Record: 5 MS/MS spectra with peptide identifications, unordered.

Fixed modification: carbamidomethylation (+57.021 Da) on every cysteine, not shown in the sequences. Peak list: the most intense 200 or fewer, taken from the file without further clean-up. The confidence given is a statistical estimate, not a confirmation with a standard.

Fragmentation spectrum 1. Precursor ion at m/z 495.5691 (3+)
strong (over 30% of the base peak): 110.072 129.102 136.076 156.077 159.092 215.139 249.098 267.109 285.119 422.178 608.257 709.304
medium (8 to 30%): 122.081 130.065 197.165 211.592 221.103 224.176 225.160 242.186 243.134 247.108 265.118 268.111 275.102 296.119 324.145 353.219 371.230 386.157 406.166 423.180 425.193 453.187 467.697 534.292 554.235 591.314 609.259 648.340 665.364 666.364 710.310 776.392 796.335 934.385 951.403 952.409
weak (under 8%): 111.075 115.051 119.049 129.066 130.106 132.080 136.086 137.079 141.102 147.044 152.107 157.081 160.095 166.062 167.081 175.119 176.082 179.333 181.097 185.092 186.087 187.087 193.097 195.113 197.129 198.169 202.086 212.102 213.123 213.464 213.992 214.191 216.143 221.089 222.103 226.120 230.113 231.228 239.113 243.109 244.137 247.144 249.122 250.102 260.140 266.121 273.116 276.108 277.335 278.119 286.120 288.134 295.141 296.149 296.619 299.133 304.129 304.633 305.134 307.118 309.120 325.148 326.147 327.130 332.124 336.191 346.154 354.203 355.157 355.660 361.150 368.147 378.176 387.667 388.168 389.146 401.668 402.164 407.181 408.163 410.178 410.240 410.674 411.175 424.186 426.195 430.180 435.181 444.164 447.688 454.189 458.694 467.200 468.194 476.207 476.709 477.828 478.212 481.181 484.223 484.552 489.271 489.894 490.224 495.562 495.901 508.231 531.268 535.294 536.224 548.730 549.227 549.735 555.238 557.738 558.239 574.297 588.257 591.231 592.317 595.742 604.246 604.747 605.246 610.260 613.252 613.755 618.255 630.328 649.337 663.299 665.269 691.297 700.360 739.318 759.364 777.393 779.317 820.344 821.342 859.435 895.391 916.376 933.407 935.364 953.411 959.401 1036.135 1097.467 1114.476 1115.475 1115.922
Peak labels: {"156.077": "y1 +H", "285.119": "y2 +E", "422.178": "y3 +H", "211.592": "y3 2+", "608.257": "y4 +W", "304.633": "y4 2+", "709.304": "y5 +T", "355.157": "y5 2+", "951.403": "y8 +GGQ", "476.207": "y8 2+", "1114.476": "y9 +Y", "557.738": "y9 2+", "242.186": "b2 +KL", "371.230": "b3 +E", "534.292": "b4 +Y", "591.314": "b5 +G", "648.340": "b6 +G", "776.392": "b7 +Q", "267.109": "y2-H2O", "691.297": "y5-H2O", "346.154": "y5-H2O 2+", "820.344": "y6-NH3", "410.178": "y6-H2O 2+", "410.674": "y6-NH3 2+", "934.385": "y8-NH3", "467.200": "y8-H2O 2+", "467.697": "y8-NH3 2+", "548.730": "y9-H2O 2+", "549.227": "y9-NH3 2+", "613.252": "y10-H2O 2+", "224.176": "b2-H2O", "225.160": "b2-NH3", "353.219": "b3-H2O", "354.203": "b3-NH3", "630.328": "b6-H2O", "759.364": "b7-NH3", "859.435": "b8-H2O", "214.191": "a2", "489.894": "p-NH3 3+", "115.051": "int GG", "186.087": "int GQ", "212.102": "int QT-H2O", "215.139": "int LE-CO", "230.113": "int QT", "243.109": "int GGQ", "243.134": "int LE", "260.140": "int TW-CO", "288.134": "int TW", "296.149": "int WH-CO", "324.145": "int WH", "407.181": "int TWH-H2O", "425.193": "int TWH", "435.181": "int WHE-H2O", "453.187": "int WHE", "554.235": "int TWHE", "110.072": "imm(H)", "136.076": "imm(Y)", "159.092": "imm(W)", "111.075": "imm(H) isotope", "137.079": "imm(Y) isotope", "157.081": "y1 isotope", "160.095": "imm(W) isotope", "216.143": "int LE-CO isotope", "244.137": "int LE isotope", "268.111": "y2-H2O isotope", "286.120": "y2 isotope", "305.134": "y4 2+ isotope", "325.148": "int WH isotope", "355.660": "y5 2+ isotope", "411.175": "y6-NH3 2+ isotope", "423.180": "y3 isotope", "424.186": "y3 2nd isotope", "426.195": "int TWH isotope", "454.189": "int WHE isotope", "476.709": "y8 2+ isotope", "490.224": "p-NH3 3+ isotope", "535.294": "b4 isotope", "555.238": "int TWHE isotope", "558.239": "y9 2+ isotope", "592.317": "b5 isotope", "609.259": "y4 isotope", "610.260": "y4 2nd isotope", "613.755": "y10-H2O 2+ isotope", "710.310": "y5 isotope", "777.393": "b7 isotope", "952.409": "y8 isotope", "953.411": "y8 2nd isotope", "1115.475": "y9 isotope"}
Peptide matches:
1. KLEYGGQTWHEH (very high, 99%)
Precursor neutral mass: 1483.685 Da

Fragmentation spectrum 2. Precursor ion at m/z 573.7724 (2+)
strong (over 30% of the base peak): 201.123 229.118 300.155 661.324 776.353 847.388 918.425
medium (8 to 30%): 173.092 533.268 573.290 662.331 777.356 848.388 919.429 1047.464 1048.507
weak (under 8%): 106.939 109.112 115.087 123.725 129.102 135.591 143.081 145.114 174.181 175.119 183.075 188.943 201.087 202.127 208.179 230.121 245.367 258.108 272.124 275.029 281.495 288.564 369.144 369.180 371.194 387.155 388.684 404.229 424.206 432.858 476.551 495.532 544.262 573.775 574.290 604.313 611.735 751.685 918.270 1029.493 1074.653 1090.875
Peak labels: {"175.119": "y1 +R", "404.229": "y3 +QT", "533.268": "y4 +E", "604.313": "y5 +A", "661.324": "y6 +G", "776.353": "y7 +N(deam)", "388.684": "y7 2+", "847.388": "y8 +A", "918.425": "y9 +A", "1047.464": "y10 +E", "229.118": "b2 +VE", "300.155": "b3 +A", "371.194": "b4 +A", "201.123": "a2", "573.775": "p 2+", "115.087": "int AA-CO", "143.081": "int AA", "173.092": "int EA-CO", "183.075": "int EA-H2O", "201.087": "int EA", "258.108": "int EQ", "272.124": "int EAA", "202.127": "a2 isotope", "230.121": "b2 isotope", "662.331": "y6 isotope", "777.356": "y7 isotope", "848.388": "y8 isotope", "919.429": "y9 isotope"}
Peptide matches:
1. VEAAN(deam)GAEQTR (very high, 99%)
Precursor neutral mass: 1145.530 Da

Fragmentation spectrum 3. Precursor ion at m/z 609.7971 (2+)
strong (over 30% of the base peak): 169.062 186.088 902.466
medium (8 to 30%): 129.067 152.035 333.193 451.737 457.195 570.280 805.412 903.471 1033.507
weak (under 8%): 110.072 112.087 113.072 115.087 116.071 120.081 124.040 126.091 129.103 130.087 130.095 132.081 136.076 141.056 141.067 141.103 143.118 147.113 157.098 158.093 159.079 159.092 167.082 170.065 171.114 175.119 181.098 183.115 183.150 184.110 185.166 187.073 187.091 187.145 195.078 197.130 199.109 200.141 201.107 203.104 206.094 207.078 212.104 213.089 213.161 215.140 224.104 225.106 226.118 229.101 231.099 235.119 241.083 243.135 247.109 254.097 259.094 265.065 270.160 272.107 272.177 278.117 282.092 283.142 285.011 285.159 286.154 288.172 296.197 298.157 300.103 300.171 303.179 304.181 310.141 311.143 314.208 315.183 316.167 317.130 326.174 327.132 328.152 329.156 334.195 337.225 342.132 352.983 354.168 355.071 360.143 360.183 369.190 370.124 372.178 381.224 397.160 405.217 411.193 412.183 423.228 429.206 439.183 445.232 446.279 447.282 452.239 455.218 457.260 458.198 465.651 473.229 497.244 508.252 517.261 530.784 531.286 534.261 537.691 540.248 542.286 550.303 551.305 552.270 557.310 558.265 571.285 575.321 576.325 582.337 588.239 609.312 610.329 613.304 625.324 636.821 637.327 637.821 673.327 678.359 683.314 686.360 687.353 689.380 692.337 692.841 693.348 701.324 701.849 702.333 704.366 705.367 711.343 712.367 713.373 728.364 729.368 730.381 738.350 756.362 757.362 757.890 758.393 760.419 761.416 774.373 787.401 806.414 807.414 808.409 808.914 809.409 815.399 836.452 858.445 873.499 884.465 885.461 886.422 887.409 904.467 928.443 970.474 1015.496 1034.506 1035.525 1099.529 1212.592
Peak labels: {"147.113": "y1 +K", "333.193": "y2 +W", "446.279": "y3 +L", "575.321": "y4 +E", "704.366": "y5 +E", "805.412": "y6 +T", "902.466": "y7 +P", "451.737": "y7 2+", "1033.507": "y8 +M", "517.261": "y8 2+", "186.088": "b2 +GQ", "317.130": "b3 +M", "129.103": "y1-H2O", "130.087": "y1-NH3", "315.183": "y2-H2O", "316.167": "y2-NH3", "557.310": "y4-H2O", "686.360": "y5-H2O", "787.401": "y6-H2O", "1015.496": "y8-H2O", "508.252": "y8-H2O 2+", "169.062": "b2-NH3", "300.103": "b3-NH3", "397.160": "b4-NH3", "158.093": "a2", "171.114": "int PT-CO", "181.098": "int PT-H2O", "199.109": "int PT", "201.107": "int MP-CO", "203.104": "int TE-CO", "213.089": "int TE-H2O", "215.140": "int EL-CO", "229.101": "int MP", "231.099": "int TE", "241.083": "int EE-H2O", "243.135": "int EL", "259.094": "int EE", "272.177": "int LW-CO", "300.171": "int LW", "310.141": "int PTE-H2O", "328.152": "int PTE", "342.132": "int TEE-H2O", "354.168": "int EEL-H2O", "360.143": "int TEE", "372.178": "int EEL", "457.195": "int PTEE", "473.229": "int TEEL", "570.280": "int PTEEL", "756.362": "int PTEELW", "159.092": "imm(W)", "170.065": "b2-NH3 isotope", "187.091": "b2 isotope", "311.143": "int PTE-H2O isotope", "329.156": "int PTE isotope", "334.195": "y2 isotope", "447.282": "y3 isotope", "452.239": "y7 2+ isotope", "458.198": "int PTEE isotope", "571.285": "int PTEEL isotope", "576.325": "y4 isotope", "705.367": "y5 isotope", "757.362": "int PTEELW isotope", "806.414": "y6 isotope", "807.414": "y6 2nd isotope", "903.471": "y7 isotope", "904.467": "y7 2nd isotope", "1034.506": "y8 isotope"}
Peptide matches:
1. GQMPTEELWK (very high, 99%)
Precursor neutral mass: 1217.580 Da

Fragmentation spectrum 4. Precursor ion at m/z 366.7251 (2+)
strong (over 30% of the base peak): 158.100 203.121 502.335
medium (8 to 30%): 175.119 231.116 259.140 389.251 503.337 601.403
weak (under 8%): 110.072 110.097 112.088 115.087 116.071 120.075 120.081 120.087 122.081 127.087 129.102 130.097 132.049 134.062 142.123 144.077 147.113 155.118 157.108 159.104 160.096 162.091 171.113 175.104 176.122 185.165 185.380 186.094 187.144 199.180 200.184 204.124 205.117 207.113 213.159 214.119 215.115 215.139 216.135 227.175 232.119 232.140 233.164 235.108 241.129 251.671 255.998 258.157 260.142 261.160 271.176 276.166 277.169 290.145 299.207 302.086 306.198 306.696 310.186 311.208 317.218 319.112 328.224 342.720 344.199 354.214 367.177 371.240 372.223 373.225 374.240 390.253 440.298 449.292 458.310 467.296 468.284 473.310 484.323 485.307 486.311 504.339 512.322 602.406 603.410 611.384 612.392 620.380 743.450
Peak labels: {"175.119": "y1 +R", "276.166": "y2 +T", "389.251": "y3 +L", "502.335": "y4 +L", "251.671": "y4 2+", "601.403": "y5 +V", "231.116": "b2 +MV", "344.199": "b3 +L", "157.108": "y1-H2O", "258.157": "y2-H2O", "259.140": "y2-NH3", "371.240": "y3-H2O", "372.223": "y3-NH3", "484.323": "y4-H2O", "485.307": "y4-NH3", "203.121": "a2", "185.165": "int VL-CO", "187.144": "int LT-CO", "199.180": "int LL-CO", "213.159": "int VL", "215.139": "int LT", "227.175": "int LL", "328.224": "int LLT", "112.088": "imm(R-NH3)", "176.122": "y1 isotope", "200.184": "int LL-CO isotope", "204.124": "a2 isotope", "232.119": "b2 isotope", "260.142": "y2-NH3 isotope", "277.169": "y2 isotope", "373.225": "y3-NH3 isotope", "390.253": "y3 isotope", "486.311": "y4-NH3 isotope", "503.337": "y4 isotope", "504.339": "y4 2nd isotope", "602.406": "y5 isotope", "603.410": "y5 2nd isotope"}
Peptide matches:
1. MVLLTR (very high, 99%)
Precursor neutral mass: 731.436 Da

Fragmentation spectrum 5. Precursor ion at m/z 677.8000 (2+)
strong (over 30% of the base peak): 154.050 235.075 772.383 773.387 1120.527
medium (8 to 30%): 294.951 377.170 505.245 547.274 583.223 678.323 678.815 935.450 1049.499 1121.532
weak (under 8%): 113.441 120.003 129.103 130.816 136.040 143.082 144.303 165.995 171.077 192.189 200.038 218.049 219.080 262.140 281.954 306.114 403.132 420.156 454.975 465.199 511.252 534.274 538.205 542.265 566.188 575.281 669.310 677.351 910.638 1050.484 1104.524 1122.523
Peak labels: {"262.140": "y2 +DK", "377.170": "y3 +D", "547.274": "y5 +GL", "772.383": "y7 +PQ", "935.450": "y8 +Y", "1049.499": "y9 +N", "1120.527": "y10 +A", "235.075": "b2 +SM(ox)", "306.114": "b3 +A", "420.156": "b4 +N", "583.223": "b5 +Y", "129.103": "y1-H2O", "171.077": "b2-CH4SO", "403.132": "b4-NH3", "566.188": "b5-NH3", "219.080": "int M(ox)A", "511.252": "int PQGLD", "773.387": "y7 isotope", "1121.532": "y10 isotope"}
Peptide matches:
1. SM(ox)ANYPQGLDDK (very high, 99%)
Precursor neutral mass: 1353.585 Da

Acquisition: Sample: Homo sapiens. MS2 fragmentation method: HCD.